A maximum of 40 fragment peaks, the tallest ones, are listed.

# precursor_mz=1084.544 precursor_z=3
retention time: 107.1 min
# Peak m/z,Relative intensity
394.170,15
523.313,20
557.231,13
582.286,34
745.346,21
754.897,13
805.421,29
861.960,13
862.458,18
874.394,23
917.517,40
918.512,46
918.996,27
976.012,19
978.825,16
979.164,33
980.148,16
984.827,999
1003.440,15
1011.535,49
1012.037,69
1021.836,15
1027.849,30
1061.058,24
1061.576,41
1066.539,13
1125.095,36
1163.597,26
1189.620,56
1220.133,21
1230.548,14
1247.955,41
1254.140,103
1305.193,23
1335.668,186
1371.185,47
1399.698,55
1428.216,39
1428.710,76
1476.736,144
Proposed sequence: LGEPGGAYEEQVADLITSGGFDKPVAAFISGR 99%
Chemical formula: C145H223N37O48 | Monoisotopic mass: 3250.6146 Da | Bond coverage: 17 of 31 | Measured neutral mass: 3250.610 Da | Termini: one end was not made by the enzyme | Stretches of unproven order: L1-E3, S18-D22, P24-R32
Assigned peaks:
523.313 → y(10)++
582.286 → b(7)
745.346 → b(8)
754.897 → y(15)++
805.421 → y(16)++
861.960 → y(17)++
862.458 → y(17)++ isotope
874.394 → b(9)
917.517 → y(9)
918.512 → y(18)++
976.012 → y(19)++
984.827 → y(29)+++
1003.440 → b(10)
1011.535 → y(20)++
1012.037 → y(20)++ isotope
1061.058 → y(21)++
1125.095 → y(22)++
1189.620 → y(23)++
1230.548 → b(12)
1254.140 → y(24)++
1335.668 → y(25)++
1371.185 → y(26)++
1399.698 → y(27)++
1428.216 → y(28)++
1428.710 → y(28)++ isotope
1476.736 → y(29)++

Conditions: Digestion enzyme: trypsin. Acquired on LTQ Orbitrap Velos with CID.